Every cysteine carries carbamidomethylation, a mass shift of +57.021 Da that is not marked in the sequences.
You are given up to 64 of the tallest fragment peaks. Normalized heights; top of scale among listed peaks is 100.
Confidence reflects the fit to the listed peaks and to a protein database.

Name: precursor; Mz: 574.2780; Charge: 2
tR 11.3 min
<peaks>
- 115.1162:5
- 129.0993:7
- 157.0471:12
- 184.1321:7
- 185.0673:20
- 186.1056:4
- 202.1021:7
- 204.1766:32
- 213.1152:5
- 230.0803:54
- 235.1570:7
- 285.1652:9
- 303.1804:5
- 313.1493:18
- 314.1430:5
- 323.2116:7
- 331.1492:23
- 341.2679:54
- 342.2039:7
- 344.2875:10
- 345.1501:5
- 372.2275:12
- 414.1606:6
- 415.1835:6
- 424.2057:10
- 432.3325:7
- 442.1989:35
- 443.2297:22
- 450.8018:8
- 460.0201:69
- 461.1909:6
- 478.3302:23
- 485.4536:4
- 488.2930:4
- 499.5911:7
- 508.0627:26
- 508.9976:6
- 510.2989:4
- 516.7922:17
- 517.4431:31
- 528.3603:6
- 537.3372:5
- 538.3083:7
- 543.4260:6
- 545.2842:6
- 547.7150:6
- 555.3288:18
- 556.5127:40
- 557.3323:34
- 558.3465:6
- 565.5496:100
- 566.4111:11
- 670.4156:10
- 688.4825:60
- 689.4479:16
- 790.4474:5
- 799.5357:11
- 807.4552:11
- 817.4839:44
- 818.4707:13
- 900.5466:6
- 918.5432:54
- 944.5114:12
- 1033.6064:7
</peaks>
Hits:
1. DNTELPHHGK (0.60)
Measured neutral mass: 1146.541 Da
Labelled peaks:
<peaks>
- 115.1162:5 [unassigned]
- 129.0993:7 [unassigned]
- 157.0471:12 [unassigned]
- 184.1321:7 [unassigned]
- 185.0673:20 [unassigned]
- 186.1056:4 [unassigned]
- 202.1021:7 [unassigned]
- 204.1766:32 [unassigned]
- 213.1152:5 [unassigned]
- 230.0803:54 [b2]
- 235.1570:7 [unassigned]
- 285.1652:9 [unassigned]
- 303.1804:5 [unassigned]
- 313.1493:18 [unassigned]
- 314.1430:5 [unassigned]
- 323.2116:7 [unassigned]
- 331.1492:23 [unassigned]
- 341.2679:54 [unassigned]
- 342.2039:7 [unassigned]
- 344.2875:10 [unassigned]
- 345.1501:5 [unassigned]
- 372.2275:12 [unassigned]
- 414.1606:6 [unassigned]
- 415.1835:6 [unassigned]
- 424.2057:10 [unassigned]
- 432.3325:7 [unassigned]
- 442.1989:35 [unassigned]
- 443.2297:22 [unassigned]
- 450.8018:8 [unassigned]
- 460.0201:69 [unassigned]
- 461.1909:6 [unassigned]
- 478.3302:23 [unassigned]
- 485.4536:4 [unassigned]
- 488.2930:4 [unassigned]
- 499.5911:7 [unassigned]
- 508.0627:26 [unassigned]
- 508.9976:6 [unassigned]
- 510.2989:4 [unassigned]
- 516.7922:17 [unassigned]
- 517.4431:31 [unassigned]
- 528.3603:6 [unassigned]
- 537.3372:5 [unassigned]
- 538.3083:7 [unassigned]
- 543.4260:6 [unassigned]
- 545.2842:6 [unassigned]
- 547.7150:6 [unassigned]
- 555.3288:18 [unassigned]
- 556.5127:40 [unassigned]
- 557.3323:34 [unassigned]
- 558.3465:6 [unassigned]
- 565.5496:100 [unassigned]
- 566.4111:11 [unassigned]
- 670.4156:10 [unassigned]
- 688.4825:60 [unassigned]
- 689.4479:16 [unassigned]
- 790.4474:5 [unassigned]
- 799.5357:11 [unassigned]
- 807.4552:11 [unassigned]
- 817.4839:44 [unassigned]
- 818.4707:13 [unassigned]
- 900.5466:6 [unassigned]
- 918.5432:54 [unassigned]
- 944.5114:12 [unassigned]
- 1033.6064:7 [unassigned]
</peaks>

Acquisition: Sample details: run type: standard. Fragmented by HCD. Material: synthetic peptides.